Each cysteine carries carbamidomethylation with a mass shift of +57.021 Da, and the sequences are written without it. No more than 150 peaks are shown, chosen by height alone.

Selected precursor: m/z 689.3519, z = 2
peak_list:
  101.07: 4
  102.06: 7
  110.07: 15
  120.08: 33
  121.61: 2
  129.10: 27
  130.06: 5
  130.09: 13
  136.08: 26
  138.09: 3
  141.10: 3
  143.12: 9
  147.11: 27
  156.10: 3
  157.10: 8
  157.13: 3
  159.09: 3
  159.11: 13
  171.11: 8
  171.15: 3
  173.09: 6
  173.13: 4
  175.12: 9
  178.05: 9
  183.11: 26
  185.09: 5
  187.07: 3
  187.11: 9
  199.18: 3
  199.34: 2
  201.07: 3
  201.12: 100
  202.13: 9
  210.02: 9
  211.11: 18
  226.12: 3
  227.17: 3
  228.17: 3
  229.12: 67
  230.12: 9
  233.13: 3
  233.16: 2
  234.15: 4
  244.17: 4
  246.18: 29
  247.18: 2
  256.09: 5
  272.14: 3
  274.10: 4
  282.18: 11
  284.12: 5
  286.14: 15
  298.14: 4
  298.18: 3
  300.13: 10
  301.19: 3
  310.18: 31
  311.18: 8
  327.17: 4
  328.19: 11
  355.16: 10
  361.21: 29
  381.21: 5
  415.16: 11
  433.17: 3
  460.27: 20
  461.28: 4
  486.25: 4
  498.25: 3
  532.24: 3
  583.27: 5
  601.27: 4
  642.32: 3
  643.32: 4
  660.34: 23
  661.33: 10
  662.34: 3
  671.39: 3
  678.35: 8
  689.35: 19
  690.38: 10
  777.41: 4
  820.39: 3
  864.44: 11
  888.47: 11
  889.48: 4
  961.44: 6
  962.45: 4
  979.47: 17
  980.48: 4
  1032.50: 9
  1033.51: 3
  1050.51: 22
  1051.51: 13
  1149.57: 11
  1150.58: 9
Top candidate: EVVADSVW[Dioxidation]VDVK
Confidence in the match: probable
PTMs: dioxidation on W8; Formula: C61H96N14O22; Calculated mass: 1376.6824 Da; Bond coverage: 10 of 11; Measured neutral mass: 1376.689 Da
Ions assigned:
a2: 201.12
b2: 229.12
b3-H2O: 310.18
y3: 361.21
y2: 246.18
y1: 147.11
y1-H2O: 129.10
y5-H2O: 660.34
y9: 1050.51
y4: 460.27
precursor^2: 689.35
b2-H2O: 211.11
y8: 979.47
internal-VAD: 286.14
y9 isotope: 1051.51
internal-SV-CO: 159.11
y1-NH3: 130.09
b3: 328.19
y7: 864.44
y10: 1149.57
a2 isotope: 202.13
y9-H2O: 1032.50
internal-VA-CO: 143.12
y10 isotope: 1150.58
b2 isotope: 230.12
internal-SV: 187.11
internal-VA: 171.11
y5: 678.35
b3-H2O isotope: 311.18
a1: 102.06
y8-H2O: 961.44
b6-H2O: 583.27
b4-H2O: 381.21
internal-ADS-H2O: 256.09
b6: 601.27
y4 isotope: 461.28
internal-ADS: 274.10
y8-H2O isotope: 962.45
y6: 777.41
y9-H2O isotope: 1033.51
internal-W[Dioxidation]VD: 433.17
W immonium: 159.09
internal-VW[Dioxidation]VD: 532.24
internal-AD: 187.07
y2-H2O: 228.17
y2 isotope: 247.18

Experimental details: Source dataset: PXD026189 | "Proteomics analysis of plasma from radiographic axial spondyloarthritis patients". Derived from Homo sapiens. Sample details: material: depleted plasma; treatment: adalimumab; clinical group: axial spondyloarthritis, non-responder. Cleaved with trypsin. Mass spectrometer used: Q Exactive HF.